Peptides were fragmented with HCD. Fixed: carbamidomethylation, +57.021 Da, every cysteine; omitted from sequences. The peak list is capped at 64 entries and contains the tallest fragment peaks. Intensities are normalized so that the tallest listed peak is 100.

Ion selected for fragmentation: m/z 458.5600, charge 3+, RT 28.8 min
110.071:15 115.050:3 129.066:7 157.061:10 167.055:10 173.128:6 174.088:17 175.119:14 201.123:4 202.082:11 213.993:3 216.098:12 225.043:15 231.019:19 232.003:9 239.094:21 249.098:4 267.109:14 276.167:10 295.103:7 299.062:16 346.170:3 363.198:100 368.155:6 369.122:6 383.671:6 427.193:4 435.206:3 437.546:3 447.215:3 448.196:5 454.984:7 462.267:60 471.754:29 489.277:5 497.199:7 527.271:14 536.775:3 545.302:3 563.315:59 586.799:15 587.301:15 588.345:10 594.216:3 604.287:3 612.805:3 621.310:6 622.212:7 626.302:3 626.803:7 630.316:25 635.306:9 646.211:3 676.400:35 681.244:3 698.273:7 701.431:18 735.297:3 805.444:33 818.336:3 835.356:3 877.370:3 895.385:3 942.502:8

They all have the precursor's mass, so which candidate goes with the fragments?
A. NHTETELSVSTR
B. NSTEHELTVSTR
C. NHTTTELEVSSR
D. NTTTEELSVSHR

Answer: B, NSTEHELTVSTR.

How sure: confident
Ions assigned:
y_3+: 363.198
y_4+: 462.267
y_5+: 563.315
y_6+: 676.400
y_7+: 805.444
y_8++: 471.754
y_11++: 630.316
a_2+: 174.088
imm(H): 110.071
y_10++ isotope: 587.301
y_10++: 586.799
y_9-H2O++: 527.271
y_1+: 175.119
int EH: 267.109
b_2+: 202.082
y_2+: 276.167
y_8+: 942.502
int TEHE: 497.199
b_6+: 698.273
int TV-CO: 173.128
y_11-H2O++: 621.310
int TEH: 368.155
b_8-NH3++: 448.196
int EH-H2O: 249.098
int TV: 201.123
b_8-NH3+: 895.385
b_6-NH3+: 681.244
y_5-H2O+: 545.302
y_3-NH3+: 346.170